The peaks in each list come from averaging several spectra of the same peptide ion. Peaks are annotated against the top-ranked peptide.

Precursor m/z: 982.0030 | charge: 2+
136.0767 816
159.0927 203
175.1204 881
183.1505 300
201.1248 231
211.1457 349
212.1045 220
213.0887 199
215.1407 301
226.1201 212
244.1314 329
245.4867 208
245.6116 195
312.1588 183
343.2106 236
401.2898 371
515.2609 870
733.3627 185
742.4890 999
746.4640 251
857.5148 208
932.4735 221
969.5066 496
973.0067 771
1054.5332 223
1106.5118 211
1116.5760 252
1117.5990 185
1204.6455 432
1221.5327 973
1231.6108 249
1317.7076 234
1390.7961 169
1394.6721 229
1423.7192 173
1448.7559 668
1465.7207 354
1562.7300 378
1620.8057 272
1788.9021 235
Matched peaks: y1 +R at 175.1204, y3 +IL at 401.2898, y6 +VLE at 742.4890, y7 +D at 857.5148, y9 +ME at 1117.5990, y10 +S at 1204.6455, y11 +L at 1317.7076, y12 +M at 1448.7559, y14 +GD at 1620.8057, y16++ +SR at 932.4735, b3 +VSR at 343.2106, b5 +GD at 515.2609, b10 at 1106.5118, b11 +D at 1221.5327, b14 +VLE at 1562.7300, b16 +IL at 1788.9021, p-H2O++ at 973.0067, internal LS at 201.1248
Candidate peptides:
1. VSRGDMLSMEDVLEILR | almost certain, 99%
Modifications: none; Calculated monoisotopic mass: 1961.9914 Da; Bonds covered: 10 of 16; Protein's organism: Escherichia coli; Order taken from the database: S2-R3, G4-D5, M9-E10, V12-E14

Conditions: Sampled organism(s): Escherichia coli. Fragment ions were generated by HCD.